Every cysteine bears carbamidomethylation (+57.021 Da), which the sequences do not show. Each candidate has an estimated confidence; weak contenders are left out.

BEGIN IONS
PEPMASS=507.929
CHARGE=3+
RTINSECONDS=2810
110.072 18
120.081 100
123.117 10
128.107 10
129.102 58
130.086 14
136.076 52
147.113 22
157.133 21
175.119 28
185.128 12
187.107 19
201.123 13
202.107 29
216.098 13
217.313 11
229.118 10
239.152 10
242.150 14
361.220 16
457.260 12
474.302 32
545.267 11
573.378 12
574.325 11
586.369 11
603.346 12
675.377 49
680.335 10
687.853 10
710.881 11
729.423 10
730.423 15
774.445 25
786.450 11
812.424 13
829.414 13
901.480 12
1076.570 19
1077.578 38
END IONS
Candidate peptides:
1. FGSYAALHENTLAK | 0.90
Modified residues: none
Share of listed intensity explained: 44%
Cleavages seen: 4 of 13
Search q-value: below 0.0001
Species: Mus musculus
Fragment matches: y1 (147.113), y6 (675.377), y7 (812.424), y13++ (687.853), y1-H2O (129.102), y1-NH3 (130.086), y2-NH3 (201.123), b8-H2O (829.414), imm. H (110.072), imm. F (120.081), imm. Y (136.076)

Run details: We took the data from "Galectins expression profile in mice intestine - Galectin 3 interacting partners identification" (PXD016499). Sampled organism(s): Mus musculus. Sample conditions: strain: C57BL/6; material: jejunum enterocytes. Peptides were generated by digestion with trypsin. Frag. method: HCD.